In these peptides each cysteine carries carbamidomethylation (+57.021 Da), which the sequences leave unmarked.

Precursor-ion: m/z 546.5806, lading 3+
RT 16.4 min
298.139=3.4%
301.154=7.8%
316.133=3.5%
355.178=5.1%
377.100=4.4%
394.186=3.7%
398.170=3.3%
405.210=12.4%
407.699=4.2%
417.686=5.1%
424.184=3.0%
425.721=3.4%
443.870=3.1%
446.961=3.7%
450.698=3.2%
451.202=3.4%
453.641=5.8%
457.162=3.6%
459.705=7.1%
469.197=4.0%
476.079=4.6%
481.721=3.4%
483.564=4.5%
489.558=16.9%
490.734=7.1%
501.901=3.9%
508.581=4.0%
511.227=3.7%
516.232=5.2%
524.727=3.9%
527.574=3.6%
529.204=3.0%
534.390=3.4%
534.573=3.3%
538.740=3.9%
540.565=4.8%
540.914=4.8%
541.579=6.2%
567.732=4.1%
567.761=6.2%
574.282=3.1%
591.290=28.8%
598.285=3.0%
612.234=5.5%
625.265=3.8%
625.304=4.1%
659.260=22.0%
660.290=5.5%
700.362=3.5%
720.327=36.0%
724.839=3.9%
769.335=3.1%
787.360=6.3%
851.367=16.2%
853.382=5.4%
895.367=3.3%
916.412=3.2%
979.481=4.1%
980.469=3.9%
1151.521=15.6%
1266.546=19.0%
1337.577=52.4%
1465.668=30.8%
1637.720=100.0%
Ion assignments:
301.15,b3
316.13,EW internal
394.19,b8^2
405.21,y3
450.70,b9-H2O^2
451.20,b9-H2O^2+i
459.71,b9^2
469.20,b5-H2O
481.72,y7-NH3^2
527.57,y13^3
538.74,y8-H2O^2
591.29,y4
625.27,y10-NH3^2
659.26,b7
660.29,y11-H2O^2
720.33,y5
724.84,y12-NH3^2
769.34,b8-H2O
787.36,b8
851.37,y6
979.48,y7
1151.52,y9
1266.55,y10
1337.58,y11
1465.67,y12
1637.72,precursor
Candidates:
* GDKADGDKMEWTER (99%)
Modified residues: none | Theoretical neutral mass: 1636.7151 Da | Share of listed intensity explained: 70% | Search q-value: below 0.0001 | Source protein: Amelogenin/CpxP-related protein (CCNA_03997, A0A0H3J1T3) | Protein positions: 123-136 | Organism: Caulobacter vibrioides

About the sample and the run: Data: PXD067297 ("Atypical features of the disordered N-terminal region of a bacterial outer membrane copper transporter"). The sample material stems from Caulobacter vibrioides NA1000. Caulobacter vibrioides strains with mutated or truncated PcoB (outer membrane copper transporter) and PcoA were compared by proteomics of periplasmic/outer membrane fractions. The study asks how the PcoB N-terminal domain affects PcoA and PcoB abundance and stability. Experimental condition: strain: NA1000; medium: PYE. Proteins were proteolysed with trypsin. Data acquired on timsTOF Pro.